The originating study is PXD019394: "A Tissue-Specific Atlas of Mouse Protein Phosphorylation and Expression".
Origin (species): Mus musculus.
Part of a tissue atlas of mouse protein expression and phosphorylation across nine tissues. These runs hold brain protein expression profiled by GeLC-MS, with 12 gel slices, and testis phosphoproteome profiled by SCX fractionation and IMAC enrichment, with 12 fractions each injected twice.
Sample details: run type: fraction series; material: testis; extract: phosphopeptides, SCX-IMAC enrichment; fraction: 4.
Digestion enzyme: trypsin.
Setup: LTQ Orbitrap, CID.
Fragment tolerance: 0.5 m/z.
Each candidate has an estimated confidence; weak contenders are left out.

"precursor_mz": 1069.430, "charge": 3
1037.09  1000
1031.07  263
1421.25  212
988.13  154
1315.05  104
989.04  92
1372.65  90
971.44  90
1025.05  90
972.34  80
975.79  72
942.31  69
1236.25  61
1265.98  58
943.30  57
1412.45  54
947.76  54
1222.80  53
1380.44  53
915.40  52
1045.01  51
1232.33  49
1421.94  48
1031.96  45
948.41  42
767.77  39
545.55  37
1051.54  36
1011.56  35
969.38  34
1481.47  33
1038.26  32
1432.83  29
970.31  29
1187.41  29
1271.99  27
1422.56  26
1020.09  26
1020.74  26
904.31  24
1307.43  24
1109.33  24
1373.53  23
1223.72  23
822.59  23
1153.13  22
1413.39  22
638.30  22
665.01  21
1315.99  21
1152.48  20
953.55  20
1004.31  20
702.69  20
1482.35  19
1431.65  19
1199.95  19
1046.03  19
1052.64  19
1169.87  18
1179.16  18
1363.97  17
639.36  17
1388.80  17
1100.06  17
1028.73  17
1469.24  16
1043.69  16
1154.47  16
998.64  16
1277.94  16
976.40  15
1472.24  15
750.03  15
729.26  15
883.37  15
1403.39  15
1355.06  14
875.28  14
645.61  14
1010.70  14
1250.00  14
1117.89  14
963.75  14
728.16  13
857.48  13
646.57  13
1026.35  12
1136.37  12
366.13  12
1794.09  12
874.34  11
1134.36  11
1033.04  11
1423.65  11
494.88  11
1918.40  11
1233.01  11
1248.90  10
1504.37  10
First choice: ALT(ph)PDSAS(ph)SGANPESQEDAETPAKEDSDVK, probability 70% or ALT(ph)PDSASS(ph)GANPESQEDAETPAKEDSDVK, probability 10% or anything else, probability 20%
Positional isomers that this scan does not fully resolve.
Source protein: Pleckstrin homology domain-containing family O member 2 (Plekho2, Q8K124); Location: 231-260; Organism: Mus musculus
Peak identities, taking the likeliest candidate: 638.30: b7-H3PO4; 971.44: y9-NH3; 988.13: y18++; 1037.09: p-H3PO4+++; 1045.01: y19++; 1152.48: y22++; 1222.80: y24-H3PO4++; 1232.33: b12; 1236.25: y23++; 1265.98: y25-H3PO4++; 1315.05: y25++; 1372.65: y26++; 1421.25: y27++